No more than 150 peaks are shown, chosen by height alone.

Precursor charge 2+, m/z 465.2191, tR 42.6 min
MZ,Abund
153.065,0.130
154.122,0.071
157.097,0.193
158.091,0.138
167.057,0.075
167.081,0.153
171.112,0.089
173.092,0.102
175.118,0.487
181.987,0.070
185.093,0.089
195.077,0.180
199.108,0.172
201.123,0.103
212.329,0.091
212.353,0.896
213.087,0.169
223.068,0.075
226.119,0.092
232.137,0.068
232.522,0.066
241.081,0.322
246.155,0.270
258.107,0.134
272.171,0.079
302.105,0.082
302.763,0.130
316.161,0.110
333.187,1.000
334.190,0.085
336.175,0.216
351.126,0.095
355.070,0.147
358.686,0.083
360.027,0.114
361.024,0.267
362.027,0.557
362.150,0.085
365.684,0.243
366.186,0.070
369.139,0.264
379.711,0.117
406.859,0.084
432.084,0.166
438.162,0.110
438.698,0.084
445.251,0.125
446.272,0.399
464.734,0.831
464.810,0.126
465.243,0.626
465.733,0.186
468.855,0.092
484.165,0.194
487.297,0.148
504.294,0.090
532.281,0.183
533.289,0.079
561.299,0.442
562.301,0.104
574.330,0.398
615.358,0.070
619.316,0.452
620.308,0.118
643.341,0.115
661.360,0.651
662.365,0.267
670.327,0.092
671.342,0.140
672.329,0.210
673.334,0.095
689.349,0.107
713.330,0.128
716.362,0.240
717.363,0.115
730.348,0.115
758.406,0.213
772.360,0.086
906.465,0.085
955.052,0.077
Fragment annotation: y1-NH3+ (158.091) | y1+ (175.118) | a2+ (213.087) | b2-H2O+ (223.068) | b2+ (241.081) | y2+ (246.155) | y3-NH3+ (316.161) | y3+ (333.187) | y3+ M+1 (334.190) | y6-H2O++ (336.175) | b3-H2O+ (351.126) | b3+ (369.139) | y4+ (446.272) | b4+ (484.165) | y5+ (561.299) | y5+ M+1 (562.301) | y6-H2O+ (671.342) | y6-NH3+ (672.329) | y6-NH3+ M+1 (673.334) | y6+ (689.349)
Leading candidate: [Gln->pyro-Glu]-QEQDLSAR
ID confidence: very strong, 99%
Mods: cyclisation to pyroglutamate on the N-terminus; Elemental formula: C37H60N12O16; Calculated monoisotopic mass: 928.4250 Da; Precursor error: -1.5 ppm; Share of listed intensity explained: 31%; Cleavages seen: 6 of 7; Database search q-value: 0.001; From protein: Coatomer subunit beta (CHLRE_04g217921v5, A0A2K3DTG4); Residues: 183-190

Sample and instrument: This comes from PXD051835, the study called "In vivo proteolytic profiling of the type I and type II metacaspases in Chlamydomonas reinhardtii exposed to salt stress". This one is from Chlamydomonas reinhardtii. Cell lysis, protein N-termini and lysines butyrylated with light (wild type) or heavy 13C4 (mutant) NHS-butyrate, 1:1 mixing, ArgC-like trypsin digestion, SCX N-terminal peptide enrichment, methionine oxidation; nanoLC C18, Q Exactive HF DDA top-8. Recorded for this sample: material: cells; extract: N-terminal peptides enriched by strong cation exchange; mix: wild type (light label) and metacaspase mutant (heavy label). Digestion was done with trypsin. Instrument: Q Exactive HF; fragmentation: HCD.